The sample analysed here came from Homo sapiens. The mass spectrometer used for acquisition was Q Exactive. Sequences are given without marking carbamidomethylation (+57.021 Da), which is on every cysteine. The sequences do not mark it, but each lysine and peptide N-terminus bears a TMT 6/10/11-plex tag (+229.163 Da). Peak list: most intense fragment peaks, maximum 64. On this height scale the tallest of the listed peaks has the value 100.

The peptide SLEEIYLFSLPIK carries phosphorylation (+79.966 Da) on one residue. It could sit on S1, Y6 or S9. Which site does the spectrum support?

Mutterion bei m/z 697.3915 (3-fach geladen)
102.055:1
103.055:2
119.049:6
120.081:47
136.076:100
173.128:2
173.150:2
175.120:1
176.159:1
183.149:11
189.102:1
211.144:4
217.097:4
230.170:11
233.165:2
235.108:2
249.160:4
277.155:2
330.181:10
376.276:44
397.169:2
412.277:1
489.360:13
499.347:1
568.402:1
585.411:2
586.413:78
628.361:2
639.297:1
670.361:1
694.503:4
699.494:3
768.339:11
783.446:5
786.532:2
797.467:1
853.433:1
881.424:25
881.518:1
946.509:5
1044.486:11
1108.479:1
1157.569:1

S1 is the site: S(ph)LEEIYLFSLPIK. For b1+ at 397.169, b4+ at 768.339 and b5+ at 881.424, S1 gives a match and placement on Y6 gives none. The ions b4+ at 768.339, b5+ at 881.424 and b6+ at 1044.486 fit S1 and not S9.

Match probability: 99%
Peak labels: 102.055 imm(E) | 120.081 imm(F) | 136.076 imm(Y) | 183.149 internal LP-CO | 211.144 internal LP | 217.097 internal FS-H2O | 230.170 tag ion | 235.108 internal FS | 249.160 internal IY-CO | 277.155 internal IY | 376.276 y1+ | 397.169 b1+ | 412.277 b2-H3PO4+ | 489.360 y2+ | 568.402 y3-H2O+ | 586.413 y3+ | 639.297 b3+ | 670.361 b4-H3PO4+ | 699.494 y4+ | 768.339 b4+ | 783.446 b5-H3PO4+ | 786.532 y5+ | 853.433 a5+ | 881.424 b5+ | 946.509 b6-H3PO4+ | 1044.486 b6+ | 1157.569 b7+